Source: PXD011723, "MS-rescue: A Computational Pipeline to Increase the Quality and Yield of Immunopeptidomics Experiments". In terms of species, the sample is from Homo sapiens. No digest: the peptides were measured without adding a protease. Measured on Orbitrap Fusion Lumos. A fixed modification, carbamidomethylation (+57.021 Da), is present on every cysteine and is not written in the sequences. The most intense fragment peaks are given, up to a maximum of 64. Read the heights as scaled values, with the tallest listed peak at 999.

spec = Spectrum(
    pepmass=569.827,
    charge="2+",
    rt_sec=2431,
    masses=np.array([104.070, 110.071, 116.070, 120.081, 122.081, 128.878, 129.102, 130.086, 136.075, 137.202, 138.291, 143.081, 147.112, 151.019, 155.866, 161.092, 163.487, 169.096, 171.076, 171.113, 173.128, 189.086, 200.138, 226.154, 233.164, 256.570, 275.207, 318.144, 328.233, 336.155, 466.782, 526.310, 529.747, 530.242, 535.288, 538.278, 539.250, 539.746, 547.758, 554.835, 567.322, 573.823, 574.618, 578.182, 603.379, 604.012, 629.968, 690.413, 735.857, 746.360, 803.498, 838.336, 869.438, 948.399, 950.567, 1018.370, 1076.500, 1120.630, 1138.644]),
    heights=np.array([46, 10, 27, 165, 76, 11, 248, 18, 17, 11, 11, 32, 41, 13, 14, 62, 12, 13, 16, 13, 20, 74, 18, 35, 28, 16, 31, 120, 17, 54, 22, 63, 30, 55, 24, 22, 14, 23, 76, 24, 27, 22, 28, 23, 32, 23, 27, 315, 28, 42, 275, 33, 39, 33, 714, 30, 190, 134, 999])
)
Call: STFLSNTLKK 0.99
Modified residues: none
Chemical formula: C51H87N13O16
Calculated mass: 1137.6394 Da
Matched intensity: 70%
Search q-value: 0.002
Protein's organism: Homo sapiens
Order taken from the database: N6-L8
Fragment ions: {"120.081": "Imm-F", "129.102": "y1-H2O", "130.086": "y1-NH3", "147.112": "y1", "161.092": "a2", "171.076": "b2-H2O", "189.086": "b2", "275.207": "y2", "318.144": "b3-H2O", "336.155": "b3", "466.782": "y8-H2O²⁺", "526.310": "y9²⁺", "603.379": "y5", "690.413": "y6", "803.498": "y7", "950.567": "y8", "1138.644": "precursor"}